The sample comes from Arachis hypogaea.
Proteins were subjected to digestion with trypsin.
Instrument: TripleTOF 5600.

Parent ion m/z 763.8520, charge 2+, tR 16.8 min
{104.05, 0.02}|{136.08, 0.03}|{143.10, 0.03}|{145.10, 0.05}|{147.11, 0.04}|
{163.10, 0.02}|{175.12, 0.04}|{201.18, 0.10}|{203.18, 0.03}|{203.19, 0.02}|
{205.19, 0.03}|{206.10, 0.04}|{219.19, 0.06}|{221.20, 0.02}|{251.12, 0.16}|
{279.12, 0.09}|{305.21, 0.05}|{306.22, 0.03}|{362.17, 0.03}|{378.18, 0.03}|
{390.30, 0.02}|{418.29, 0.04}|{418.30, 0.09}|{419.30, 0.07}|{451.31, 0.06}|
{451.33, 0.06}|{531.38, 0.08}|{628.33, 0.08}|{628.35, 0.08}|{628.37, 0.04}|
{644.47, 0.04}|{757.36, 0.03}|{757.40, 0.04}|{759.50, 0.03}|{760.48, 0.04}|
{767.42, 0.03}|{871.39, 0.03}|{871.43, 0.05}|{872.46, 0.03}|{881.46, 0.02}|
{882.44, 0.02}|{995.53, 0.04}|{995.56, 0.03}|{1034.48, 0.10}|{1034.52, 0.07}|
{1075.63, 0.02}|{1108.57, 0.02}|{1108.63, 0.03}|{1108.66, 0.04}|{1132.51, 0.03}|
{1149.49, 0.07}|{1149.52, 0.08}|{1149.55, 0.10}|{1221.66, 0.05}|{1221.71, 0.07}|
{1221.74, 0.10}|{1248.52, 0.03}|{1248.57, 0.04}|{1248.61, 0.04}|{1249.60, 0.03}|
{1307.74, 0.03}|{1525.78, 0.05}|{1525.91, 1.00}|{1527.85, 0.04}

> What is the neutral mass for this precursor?
The neutral mass is 1525.689 Da, from (m/z − 1.00728) × 2.

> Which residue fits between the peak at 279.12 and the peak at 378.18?
Taking the difference yields 99.06, in agreement with valine (V), residue mass 99.07.

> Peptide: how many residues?
Residues: 12.

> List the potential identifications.
- MFVDYNEPQVER - 0.99

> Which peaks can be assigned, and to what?
251.12 (a2); 1034.48 (y8); 279.12 (b2); 628.35 (y5); 1149.52 (y9); 871.43 (y7); 175.12 (y1); 1248.57 (y10); 757.40 (y6); 136.08 (imm. Y); 378.18 (b3); 1132.51 (y9-NH3); 104.05 (imm. M)